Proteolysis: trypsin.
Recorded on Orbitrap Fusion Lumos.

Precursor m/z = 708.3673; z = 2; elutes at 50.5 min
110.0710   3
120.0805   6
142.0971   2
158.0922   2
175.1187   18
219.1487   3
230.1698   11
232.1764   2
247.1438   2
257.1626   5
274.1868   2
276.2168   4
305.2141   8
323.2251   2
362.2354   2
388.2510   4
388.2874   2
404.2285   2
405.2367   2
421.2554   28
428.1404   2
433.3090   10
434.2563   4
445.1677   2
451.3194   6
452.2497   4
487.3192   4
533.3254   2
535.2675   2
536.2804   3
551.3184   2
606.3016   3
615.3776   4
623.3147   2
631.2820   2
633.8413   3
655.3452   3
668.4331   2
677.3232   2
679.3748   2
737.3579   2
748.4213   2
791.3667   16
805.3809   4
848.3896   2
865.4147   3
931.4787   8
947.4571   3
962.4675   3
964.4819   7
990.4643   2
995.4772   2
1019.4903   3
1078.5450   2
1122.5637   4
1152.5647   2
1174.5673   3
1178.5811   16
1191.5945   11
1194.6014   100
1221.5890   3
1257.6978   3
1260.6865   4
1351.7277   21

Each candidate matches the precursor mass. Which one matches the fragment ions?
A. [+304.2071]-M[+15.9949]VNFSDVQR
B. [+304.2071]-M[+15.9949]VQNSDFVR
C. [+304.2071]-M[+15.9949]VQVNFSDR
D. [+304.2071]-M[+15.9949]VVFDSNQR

[+304.2071]-M[+15.9949]VQNSDFVR, listed as B. Matched fragment ions of the b and y series: 5 for A, 12 for B, 7 for C and 5 for D.

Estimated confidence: confident
What each peak is: 421.26: y3+; 175.12: y1+; 931.48: b6-CH4SO+; 305.21: tag ion; 964.48: y8+; 120.08: immonium F; 257.16: y2-NH3+; 487.32: b2-CH4SO+; 615.38: b3-CH4SO+; 452.25: b1+; 865.41: y7+; 536.28: y4+; 947.46: y8-NH3+; 158.09: y1-NH3+; 623.31: y5+; 551.32: b2+; 737.36: y6+; 274.19: y2+; 1078.55: b7-CH4SO+; 995.48: b6+; 445.17: QNSD internal; 848.39: y7-NH3+; 679.37: b3+; 404.23: y3-NH3+